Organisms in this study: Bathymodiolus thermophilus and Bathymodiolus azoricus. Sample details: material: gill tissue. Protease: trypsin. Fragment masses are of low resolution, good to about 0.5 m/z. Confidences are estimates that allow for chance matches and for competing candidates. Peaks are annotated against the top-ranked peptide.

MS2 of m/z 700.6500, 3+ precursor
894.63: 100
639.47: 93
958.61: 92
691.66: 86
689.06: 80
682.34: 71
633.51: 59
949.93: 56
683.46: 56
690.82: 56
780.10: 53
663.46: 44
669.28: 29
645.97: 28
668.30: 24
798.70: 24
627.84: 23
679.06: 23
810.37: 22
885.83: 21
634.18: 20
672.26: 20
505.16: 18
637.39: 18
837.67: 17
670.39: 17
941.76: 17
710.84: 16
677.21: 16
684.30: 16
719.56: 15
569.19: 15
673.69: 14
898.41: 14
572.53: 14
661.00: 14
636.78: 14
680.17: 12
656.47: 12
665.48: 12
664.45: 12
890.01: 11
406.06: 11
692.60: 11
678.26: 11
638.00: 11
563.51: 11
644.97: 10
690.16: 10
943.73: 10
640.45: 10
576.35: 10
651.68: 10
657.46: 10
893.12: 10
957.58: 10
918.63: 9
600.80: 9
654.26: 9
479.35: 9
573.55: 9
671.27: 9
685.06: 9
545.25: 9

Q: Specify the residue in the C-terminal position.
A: Lysine, symbol K.

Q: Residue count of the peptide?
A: Length: 19 residues.

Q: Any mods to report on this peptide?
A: Yes, this peptide has oxidation on M12.

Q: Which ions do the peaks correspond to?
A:
479.35  y9^2
505.16  y5
572.53  b10^2
576.35  y6
639.47  y17^3
645.97  b11^2
663.46  y7
664.45  y7 isotope
719.56  b12^2
780.10  y14^2
810.37  y8
837.67  y15^2
894.63  y16^2
898.41  b16^2
957.58  y9
958.61  y17^2

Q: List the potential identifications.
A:
1) AIQNDTDRDNFM[+15.9949]SAAESAK (99%)

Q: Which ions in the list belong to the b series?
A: b10, b11, b12 and b16.

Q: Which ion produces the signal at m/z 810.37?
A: Ion: y8. m/z: 810.37. Corresponds to the last 8 residues (MSAAESAK), charge 1+.

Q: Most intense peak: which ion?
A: m/z 894.63 is assigned as y16^2, that is, the last 16 residues (NDTDRDNFMSAAESAK), charge 2+.

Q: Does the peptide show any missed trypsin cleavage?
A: Number missed: 1, directly after R8.